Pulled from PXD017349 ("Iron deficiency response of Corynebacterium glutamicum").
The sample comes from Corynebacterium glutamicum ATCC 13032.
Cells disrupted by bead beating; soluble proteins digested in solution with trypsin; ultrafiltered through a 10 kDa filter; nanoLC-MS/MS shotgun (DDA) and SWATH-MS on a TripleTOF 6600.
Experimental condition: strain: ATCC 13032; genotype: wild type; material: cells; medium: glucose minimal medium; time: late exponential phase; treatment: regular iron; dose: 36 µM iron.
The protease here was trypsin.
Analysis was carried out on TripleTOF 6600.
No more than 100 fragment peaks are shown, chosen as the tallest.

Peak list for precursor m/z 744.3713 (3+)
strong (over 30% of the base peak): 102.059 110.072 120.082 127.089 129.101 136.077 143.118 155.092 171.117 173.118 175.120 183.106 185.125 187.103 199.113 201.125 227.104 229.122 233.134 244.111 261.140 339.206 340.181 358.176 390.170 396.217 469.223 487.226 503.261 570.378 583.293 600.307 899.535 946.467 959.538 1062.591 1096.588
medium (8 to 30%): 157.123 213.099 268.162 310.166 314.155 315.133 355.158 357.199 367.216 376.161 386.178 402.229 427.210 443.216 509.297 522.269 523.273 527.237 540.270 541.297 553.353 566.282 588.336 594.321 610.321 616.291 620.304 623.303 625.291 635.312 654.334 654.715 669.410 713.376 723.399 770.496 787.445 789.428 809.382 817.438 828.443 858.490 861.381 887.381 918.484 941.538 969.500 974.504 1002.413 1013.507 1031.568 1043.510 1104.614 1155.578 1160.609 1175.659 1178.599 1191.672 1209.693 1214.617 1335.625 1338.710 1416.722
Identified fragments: y1 = 175.120 | y4 = 503.261 | y6++ = 357.199 | y8 = 974.504 | y10 = 1160.609 | b6 = 600.307 | y5-NH3 = 583.293 | y9-H2O = 1043.510 | y9-H2O++ = 522.269 | imm(F) = 120.082
What it could be:
#1 TADQAIADLDGVSFNIPEQAR [90%]
Monoisotopic mass: 2230.0866 Da; Backbone bonds with an ion: 6 of 20; Protein: DUF885 domain-containing protein (Cgl0136, Q8NU15); Residues: 311-331; Measured neutral mass: 2230.092 Da; Order taken from the database: T1-I6, A7-G11, V12-S13, F14-N15, I16-P17, E18-A20